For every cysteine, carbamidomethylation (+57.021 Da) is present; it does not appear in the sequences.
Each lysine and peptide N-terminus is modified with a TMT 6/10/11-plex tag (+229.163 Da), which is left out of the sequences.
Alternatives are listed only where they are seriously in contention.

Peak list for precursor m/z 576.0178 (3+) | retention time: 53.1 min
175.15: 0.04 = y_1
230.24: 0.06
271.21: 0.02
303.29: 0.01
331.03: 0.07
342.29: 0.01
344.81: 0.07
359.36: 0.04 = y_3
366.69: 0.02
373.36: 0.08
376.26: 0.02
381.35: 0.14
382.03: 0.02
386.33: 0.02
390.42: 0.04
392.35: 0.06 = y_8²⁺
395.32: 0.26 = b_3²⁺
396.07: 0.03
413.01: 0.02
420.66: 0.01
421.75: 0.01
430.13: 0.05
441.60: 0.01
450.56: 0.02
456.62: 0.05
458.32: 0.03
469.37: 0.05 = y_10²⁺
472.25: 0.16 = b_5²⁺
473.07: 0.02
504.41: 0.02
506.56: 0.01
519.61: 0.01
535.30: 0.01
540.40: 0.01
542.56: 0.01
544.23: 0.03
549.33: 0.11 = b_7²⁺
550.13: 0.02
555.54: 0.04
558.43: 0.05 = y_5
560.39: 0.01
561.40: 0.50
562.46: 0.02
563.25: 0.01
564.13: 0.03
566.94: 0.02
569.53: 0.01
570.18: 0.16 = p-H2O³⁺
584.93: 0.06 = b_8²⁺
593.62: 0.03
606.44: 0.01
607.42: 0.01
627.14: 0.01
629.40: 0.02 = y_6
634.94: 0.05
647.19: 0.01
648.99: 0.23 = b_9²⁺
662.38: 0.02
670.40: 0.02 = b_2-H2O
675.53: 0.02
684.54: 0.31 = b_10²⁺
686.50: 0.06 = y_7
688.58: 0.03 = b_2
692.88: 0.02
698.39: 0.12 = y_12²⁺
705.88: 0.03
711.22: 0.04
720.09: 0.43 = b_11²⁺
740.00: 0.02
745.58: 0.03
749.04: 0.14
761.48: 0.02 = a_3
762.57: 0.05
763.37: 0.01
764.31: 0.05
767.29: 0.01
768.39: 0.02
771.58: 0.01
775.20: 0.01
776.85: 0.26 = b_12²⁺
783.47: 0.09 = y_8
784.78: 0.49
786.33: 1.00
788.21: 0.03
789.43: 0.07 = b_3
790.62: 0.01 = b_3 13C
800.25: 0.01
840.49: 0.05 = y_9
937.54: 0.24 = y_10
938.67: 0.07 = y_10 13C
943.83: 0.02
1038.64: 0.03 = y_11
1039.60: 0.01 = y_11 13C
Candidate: TKTPGPGAQAALR
Estimated confidence: very strong, 99%
Precursor error: +0.7 ppm
Protein: Small subunit ribosomal protein S14e (PAPYR_1246, A0ABQ9YMN4)
Organism: Paratrimastix pyriformis
Measured neutral mass: 1725.032 Da

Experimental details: The sample under study is from Paratrimastix pyriformis. The enzyme used for digestion was trypsin. Measured on Orbitrap Fusion (CID). Fragment masses are of low resolution, good to about 0.5 m/z.